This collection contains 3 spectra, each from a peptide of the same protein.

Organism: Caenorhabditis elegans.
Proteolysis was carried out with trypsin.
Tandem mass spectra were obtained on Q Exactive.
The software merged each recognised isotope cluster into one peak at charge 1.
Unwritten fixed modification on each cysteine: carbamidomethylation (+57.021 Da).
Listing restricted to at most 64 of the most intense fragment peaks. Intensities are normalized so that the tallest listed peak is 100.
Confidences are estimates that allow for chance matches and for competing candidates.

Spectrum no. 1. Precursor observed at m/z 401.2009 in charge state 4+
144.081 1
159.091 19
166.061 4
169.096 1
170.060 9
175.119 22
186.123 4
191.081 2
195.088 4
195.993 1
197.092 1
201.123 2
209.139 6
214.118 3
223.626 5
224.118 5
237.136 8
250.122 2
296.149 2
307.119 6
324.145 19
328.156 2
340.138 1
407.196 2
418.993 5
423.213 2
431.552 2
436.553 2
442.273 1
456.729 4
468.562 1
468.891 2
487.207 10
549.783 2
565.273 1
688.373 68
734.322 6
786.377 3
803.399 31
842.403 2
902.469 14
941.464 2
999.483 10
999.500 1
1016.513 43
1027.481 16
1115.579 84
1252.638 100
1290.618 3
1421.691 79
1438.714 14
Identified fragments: {"imm W": 159.09, "y1": 175.12, "internal-VN-CO": 186.12, "internal-HV-CO": 209.14, "internal-VN": 214.12, "y3(2+)": 223.63, "internal-HV": 237.14, "internal-WH-CO": 296.15, "internal-WH": 324.15, "internal-WHV": 423.21, "b3": 487.21, "y9-NH3(2+)": 549.78, "y5": 688.37, "y6-NH3": 786.38, "y6": 803.40, "y7": 902.47, "y8-NH3": 999.48, "y8": 1016.51, "y9": 1115.58, "y10": 1252.64, "y11-NH3": 1421.69, "y11": 1438.71}
Suggested sequence: YWHVNVDLERDR (0.99)

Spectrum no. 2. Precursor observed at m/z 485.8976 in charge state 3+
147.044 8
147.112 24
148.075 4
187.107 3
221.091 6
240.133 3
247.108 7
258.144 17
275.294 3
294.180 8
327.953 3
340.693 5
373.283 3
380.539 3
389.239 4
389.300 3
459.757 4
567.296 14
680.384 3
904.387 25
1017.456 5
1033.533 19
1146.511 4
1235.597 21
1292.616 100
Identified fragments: {"y1": 147.11, "b2": 221.09, "y2-H2O": 258.14, "y3": 389.24, "y7(2+)": 459.76, "y8": 1033.53, "y10": 1235.60, "y11": 1292.62}
Suggested sequence: YGSDDRLMELEK (0.99)

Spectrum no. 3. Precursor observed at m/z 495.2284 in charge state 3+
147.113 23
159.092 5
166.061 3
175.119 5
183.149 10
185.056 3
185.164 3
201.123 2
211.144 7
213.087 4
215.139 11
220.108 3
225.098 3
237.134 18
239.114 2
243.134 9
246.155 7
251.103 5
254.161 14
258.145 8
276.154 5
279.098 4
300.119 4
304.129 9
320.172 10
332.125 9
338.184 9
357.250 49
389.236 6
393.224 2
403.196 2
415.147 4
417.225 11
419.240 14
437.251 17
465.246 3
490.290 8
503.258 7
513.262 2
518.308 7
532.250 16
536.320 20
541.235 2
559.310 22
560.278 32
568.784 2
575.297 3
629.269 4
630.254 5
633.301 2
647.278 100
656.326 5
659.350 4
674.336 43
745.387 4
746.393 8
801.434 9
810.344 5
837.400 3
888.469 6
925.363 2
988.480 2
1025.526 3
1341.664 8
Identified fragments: {"y1": 147.11, "internal-PI-CO": 183.15, "internal-PI": 211.14, "internal-DP": 213.09, "b2-NH3": 237.13, "internal-YD-CO": 251.10, "b2": 254.16, "internal-YD": 279.10, "internal-SDP": 300.12, "y3": 357.25, "internal-DSDP": 415.15, "b3": 417.23, "b4": 532.25, "y5": 559.31, "b5-H2O": 629.27, "b5-NH3": 630.25, "b5": 647.28, "y6-H2O": 656.33, "y6": 674.34, "b6": 810.34, "y7": 837.40, "b7": 925.36}
Suggested sequence: RPYDDYDSDPIK (0.99)

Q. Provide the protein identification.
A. C3H1-type domain-containing protein (CELE_Y53G8AR.9, Q9N3F7).

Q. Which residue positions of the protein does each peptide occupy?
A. YWHVNVDLERDR (164-175), RPYDDYDSDPIK (225-236), YGSDDRLMELEK (240-251).

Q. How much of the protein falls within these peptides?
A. Of 315 residues, they cover 36 (11%).